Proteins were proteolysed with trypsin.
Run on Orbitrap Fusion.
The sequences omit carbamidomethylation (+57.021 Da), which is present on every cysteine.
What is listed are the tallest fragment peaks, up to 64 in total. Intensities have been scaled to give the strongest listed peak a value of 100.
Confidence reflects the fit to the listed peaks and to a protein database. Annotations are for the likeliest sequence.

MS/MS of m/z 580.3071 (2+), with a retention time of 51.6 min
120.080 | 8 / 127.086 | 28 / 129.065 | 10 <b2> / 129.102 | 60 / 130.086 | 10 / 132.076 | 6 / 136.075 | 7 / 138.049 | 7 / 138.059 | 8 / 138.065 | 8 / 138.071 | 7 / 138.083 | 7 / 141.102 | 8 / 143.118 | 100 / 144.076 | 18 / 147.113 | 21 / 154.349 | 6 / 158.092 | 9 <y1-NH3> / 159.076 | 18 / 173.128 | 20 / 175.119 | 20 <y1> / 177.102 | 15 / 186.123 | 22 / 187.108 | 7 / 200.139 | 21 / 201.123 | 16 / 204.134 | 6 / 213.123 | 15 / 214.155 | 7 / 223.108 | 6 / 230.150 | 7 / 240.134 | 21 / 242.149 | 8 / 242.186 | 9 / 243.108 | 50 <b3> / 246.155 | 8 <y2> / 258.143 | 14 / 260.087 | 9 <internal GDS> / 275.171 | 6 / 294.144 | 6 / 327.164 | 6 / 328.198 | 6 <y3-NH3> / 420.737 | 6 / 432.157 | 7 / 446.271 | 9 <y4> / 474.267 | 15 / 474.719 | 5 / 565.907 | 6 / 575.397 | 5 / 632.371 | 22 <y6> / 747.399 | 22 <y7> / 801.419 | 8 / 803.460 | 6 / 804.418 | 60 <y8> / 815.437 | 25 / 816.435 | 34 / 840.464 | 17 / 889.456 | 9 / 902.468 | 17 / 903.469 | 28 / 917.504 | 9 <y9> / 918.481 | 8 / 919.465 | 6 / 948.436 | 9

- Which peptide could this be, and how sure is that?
  * AGNLGDSVTVAR 0.99

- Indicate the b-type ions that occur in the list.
  b2 and b3.

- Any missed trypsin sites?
  Zero missed sites.

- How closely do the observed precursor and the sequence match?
  The calculated m/z is 580.3069, so the error is +0.3 ppm.